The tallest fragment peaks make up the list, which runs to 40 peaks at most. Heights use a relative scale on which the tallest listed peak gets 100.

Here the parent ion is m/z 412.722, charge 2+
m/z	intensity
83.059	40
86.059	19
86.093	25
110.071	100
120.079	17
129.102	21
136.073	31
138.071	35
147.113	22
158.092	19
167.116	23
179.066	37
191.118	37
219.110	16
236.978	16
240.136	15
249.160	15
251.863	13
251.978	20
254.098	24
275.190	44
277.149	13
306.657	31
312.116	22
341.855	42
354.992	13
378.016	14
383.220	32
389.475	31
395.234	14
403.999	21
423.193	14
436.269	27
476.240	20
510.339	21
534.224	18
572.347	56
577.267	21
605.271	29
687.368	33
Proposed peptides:
* HDGIQVR | very likely
Modified residues: none | Formula: C34H57N13O11 | Theoretical neutral mass: 823.4300 Da | Cleavages seen: 3 of 6 | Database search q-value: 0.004 | From protein: Ras GTPase-activating protein-binding protein 1 (L484_026432, W9QNW9) | Location: 334-340 | Precursor neutral mass: 823.429 Da
Matched peaks: imm H (110.071) | y5 (572.347) | y6 (687.368) | y1-NH3 (158.092) | b5-NH3 (534.224) | b4 (423.193)

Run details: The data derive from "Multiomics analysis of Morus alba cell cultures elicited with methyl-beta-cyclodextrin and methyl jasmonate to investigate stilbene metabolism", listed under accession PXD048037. Organism of origin: Morus alba. The sample was digested using trypsin. Tandem mass spectra were obtained on 6550 iFunnel Q-TOF LC/MS by means of CID fragmentation.